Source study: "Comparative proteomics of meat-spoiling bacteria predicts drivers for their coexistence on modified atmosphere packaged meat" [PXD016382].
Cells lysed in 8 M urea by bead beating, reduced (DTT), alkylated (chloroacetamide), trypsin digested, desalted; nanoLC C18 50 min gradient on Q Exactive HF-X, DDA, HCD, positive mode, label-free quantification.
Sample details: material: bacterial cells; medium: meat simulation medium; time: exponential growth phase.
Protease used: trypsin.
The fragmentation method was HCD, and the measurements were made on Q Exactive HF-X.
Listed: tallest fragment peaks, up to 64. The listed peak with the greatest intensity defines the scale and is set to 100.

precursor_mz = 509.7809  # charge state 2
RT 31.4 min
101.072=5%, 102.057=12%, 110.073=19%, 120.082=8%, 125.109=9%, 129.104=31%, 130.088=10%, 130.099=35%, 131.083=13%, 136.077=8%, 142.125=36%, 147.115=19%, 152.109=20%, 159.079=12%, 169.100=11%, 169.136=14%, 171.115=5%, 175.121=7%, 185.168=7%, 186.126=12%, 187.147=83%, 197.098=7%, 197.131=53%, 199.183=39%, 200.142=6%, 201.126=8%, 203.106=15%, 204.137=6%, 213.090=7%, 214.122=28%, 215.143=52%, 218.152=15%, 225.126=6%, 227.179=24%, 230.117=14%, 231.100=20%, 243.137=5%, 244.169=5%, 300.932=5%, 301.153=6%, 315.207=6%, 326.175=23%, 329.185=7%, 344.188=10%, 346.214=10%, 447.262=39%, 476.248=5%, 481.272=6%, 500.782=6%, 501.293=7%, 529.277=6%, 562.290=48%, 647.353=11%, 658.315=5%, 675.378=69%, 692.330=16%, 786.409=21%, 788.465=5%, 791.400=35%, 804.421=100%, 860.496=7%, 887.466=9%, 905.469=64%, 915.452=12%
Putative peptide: LTELDTQAK (secure, 99%)
Modifications: none; Molecular formula: C43H75N11O17; Calculated monoisotopic mass: 1017.5342 Da; Share of listed intensity explained: 63%; Backbone bonds with an ion: 8 of 8; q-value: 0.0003; Residues the ladder does not order: none
Ions assigned:
101.07  imm(Q)
102.06  imm(E)
129.10  y1-H2O
130.09  y1-NH3
147.12  y1
187.15  a2
197.13  b2-H2O
200.14  y2-H2O
201.13  y2-NH3
203.11  internal TE-CO
213.09  internal TE-H2O
215.14  b2
218.15  y2
225.13  internal EL-H2O
230.12  internal TQ
231.10  internal TE
243.14  internal EL
301.15  internal TQA
326.18  b3-H2O
329.19  y3-NH3
344.19  b3
346.21  y3
447.26  y4
562.29  y5
675.38  y6
786.41  y7-H2O
804.42  y7
887.47  y8-H2O
905.47  y8